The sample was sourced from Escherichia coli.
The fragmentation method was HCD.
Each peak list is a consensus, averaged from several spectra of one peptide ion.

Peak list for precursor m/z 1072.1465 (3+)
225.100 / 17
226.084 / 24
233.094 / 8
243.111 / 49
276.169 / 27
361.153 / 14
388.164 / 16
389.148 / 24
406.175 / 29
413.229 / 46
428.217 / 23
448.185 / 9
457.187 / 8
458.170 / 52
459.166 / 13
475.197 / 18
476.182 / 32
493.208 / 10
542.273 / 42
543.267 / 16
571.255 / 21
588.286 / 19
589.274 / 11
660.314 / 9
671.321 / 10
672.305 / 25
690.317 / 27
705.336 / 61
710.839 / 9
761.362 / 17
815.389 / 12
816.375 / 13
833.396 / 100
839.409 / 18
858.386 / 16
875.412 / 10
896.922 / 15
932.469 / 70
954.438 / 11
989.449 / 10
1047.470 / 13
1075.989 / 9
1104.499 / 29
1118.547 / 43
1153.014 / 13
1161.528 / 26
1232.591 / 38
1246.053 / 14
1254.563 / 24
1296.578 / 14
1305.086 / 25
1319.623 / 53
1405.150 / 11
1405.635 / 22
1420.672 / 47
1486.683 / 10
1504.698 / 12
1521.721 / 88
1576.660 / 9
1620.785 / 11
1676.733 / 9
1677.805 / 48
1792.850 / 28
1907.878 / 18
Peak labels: 225.100 (b2-H2O); 226.084 (b2-NH3); 243.111 (b2); 276.169 (y2); 388.164 (b3-H2O); 389.148 (b3-NH3); 406.175 (b3); 413.229 (y3); 475.197 (b4-H2O); 476.182 (b4-NH3); 493.208 (b4); 542.273 (y4); 543.267 (y4 isotope); 588.286 (b5-H2O); 660.314 (y10^2+); 690.317 (b6-NH3); 705.336 (y5); 710.839 (y11^2+); 761.362 (y12^2+); 815.389 (y6-H2O); 816.375 (y6-NH3); 833.396 (y6); 839.409 (y14^2+); 875.412 (b7-H2O); 896.922 (y15^2+); 932.469 (y7); 954.438 (y16^2+); 989.449 (b8-H2O); 1047.470 (y17^2+); 1075.989 (y18^2+); 1104.499 (y19^2+); 1118.547 (y8); 1153.014 (y20-NH3^2+); 1161.528 (y20^2+); 1232.591 (y9); 1246.053 (y21-NH3^2+); 1254.563 (y21^2+); 1296.578 (y22-NH3^2+); 1305.086 (y22^2+); 1319.623 (y10); 1405.150 (y24^2+); 1405.635 (y24^2+ isotope); 1420.672 (y11); 1486.683 (y25^2+); 1504.698 (y12-NH3); 1521.721 (y12); 1576.660 (b14-H2O); 1620.785 (y13); 1677.805 (y14); 1792.850 (y15); 1907.878 (y16)
ID: QNYSLTWNGGWDN[Deamidated]GVTTSNWVQYEHTR [99%]
Mods: deamidation on N13
Formula: C142H196N40O47
Calculated monoisotopic mass: 3213.4177 Da
Order taken from the database: Q1-N2, T26-R27